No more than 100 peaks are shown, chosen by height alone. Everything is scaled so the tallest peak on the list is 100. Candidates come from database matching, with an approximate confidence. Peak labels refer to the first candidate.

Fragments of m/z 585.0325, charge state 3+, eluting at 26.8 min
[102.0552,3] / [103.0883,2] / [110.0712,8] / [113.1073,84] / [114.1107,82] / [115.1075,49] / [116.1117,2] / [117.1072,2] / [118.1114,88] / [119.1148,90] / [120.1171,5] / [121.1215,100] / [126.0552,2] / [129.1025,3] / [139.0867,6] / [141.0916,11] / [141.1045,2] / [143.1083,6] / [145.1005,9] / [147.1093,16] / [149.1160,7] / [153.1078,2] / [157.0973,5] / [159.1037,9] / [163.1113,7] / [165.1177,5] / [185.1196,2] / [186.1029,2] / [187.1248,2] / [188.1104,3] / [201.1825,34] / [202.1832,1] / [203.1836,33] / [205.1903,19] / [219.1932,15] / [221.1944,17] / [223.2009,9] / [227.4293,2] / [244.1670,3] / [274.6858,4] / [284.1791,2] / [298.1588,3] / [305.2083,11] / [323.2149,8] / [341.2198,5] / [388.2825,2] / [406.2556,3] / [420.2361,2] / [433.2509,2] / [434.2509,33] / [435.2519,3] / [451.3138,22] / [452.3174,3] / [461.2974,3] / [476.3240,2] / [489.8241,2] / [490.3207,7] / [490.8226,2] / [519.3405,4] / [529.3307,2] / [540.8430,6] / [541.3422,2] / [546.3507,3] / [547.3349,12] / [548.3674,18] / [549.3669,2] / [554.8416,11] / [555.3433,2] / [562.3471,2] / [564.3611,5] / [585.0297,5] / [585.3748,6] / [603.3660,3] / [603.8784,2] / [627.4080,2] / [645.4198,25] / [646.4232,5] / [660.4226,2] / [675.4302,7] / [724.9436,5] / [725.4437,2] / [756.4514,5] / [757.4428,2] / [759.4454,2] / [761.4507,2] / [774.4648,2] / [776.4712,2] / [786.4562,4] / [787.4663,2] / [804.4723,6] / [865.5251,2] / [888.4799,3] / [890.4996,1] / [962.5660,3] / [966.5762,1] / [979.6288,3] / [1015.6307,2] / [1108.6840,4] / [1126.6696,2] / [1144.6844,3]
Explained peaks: Imm-E 102.0552; reporter 113.1073; reporter 114.1107; reporter 115.1075; reporter 116.1117; reporter 117.1072; reporter 118.1114; reporter 119.1148; reporter 120.1171; reporter 121.1215; y2^2+ 274.6858; cleaved tag 305.2083; y3^2+ 323.2149; a1 406.2556; b1 434.2509; b1 13C 435.2519; y1 451.3138; y1 13C 452.3174; b3^2+ 490.3207; b3^2+ 13C 490.8226; a2 519.3405; b2-H2O 529.3307; b2 547.3349; y2 548.3674; y2 13C 549.3669; b4^2+ 554.8416; b4^2+ 13C 555.3433; prec^3+ 585.0297; b5^2+ 603.3660; y5^2+ 603.8784; y3-H2O 627.4080; y3 645.4198; y3 13C 646.4232; y6^2+ 660.4226; internal-LK[iTRAQ8plex]E 675.4302; y4-H2O 756.4514; y4-NH3 757.4428; y4 774.4648; b3 979.6288; b4 1108.6840
Plausible peptides:
1. [iTRAQ8plex]-ELK[iTRAQ8plex]EPPK[iTRAQ8plex] (prob. 0.99)
Modified residues: an iTRAQ 8-plex tag on the N-terminus, an iTRAQ 8-plex tag on K3 and an iTRAQ 8-plex tag on K7
Chemical formula: C59[13C]21H137N18[15N]3O21
Theoretical neutral mass: 1752.0913 Da
Mass error: -8.9 ppm
Explained intensity: 69%
Cleavages seen: 6 of 6
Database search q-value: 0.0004

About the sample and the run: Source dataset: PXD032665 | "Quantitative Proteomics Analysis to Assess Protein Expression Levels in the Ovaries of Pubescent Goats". The sample under study is from Capra hircus. Recorded for this sample: strain: Anhui white goat; material: ovary; itraq mix: prepubertal and pubertal ovaries. Enzyme: trypsin. Data were collected on Q Exactive HF.